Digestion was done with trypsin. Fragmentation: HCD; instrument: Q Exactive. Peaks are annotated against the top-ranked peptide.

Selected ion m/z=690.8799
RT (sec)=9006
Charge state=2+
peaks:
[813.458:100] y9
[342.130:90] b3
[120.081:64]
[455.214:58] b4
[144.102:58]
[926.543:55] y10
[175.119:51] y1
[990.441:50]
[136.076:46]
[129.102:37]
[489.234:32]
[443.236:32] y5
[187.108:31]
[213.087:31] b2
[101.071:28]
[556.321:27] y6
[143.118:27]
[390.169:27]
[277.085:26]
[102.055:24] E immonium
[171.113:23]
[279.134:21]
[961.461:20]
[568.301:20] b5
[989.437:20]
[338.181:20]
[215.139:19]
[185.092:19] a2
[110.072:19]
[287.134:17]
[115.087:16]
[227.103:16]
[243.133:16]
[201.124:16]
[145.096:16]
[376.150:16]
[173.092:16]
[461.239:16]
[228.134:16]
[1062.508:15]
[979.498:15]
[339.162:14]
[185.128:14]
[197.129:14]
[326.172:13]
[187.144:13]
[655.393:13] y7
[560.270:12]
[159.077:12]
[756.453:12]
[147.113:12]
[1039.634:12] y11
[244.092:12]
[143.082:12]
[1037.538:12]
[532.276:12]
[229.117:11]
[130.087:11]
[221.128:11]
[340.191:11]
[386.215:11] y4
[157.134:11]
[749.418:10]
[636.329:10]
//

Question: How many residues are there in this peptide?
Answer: A total of 14 residues.

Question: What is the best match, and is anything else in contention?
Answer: DPELIGTVIGPGGR
Conf.: 99%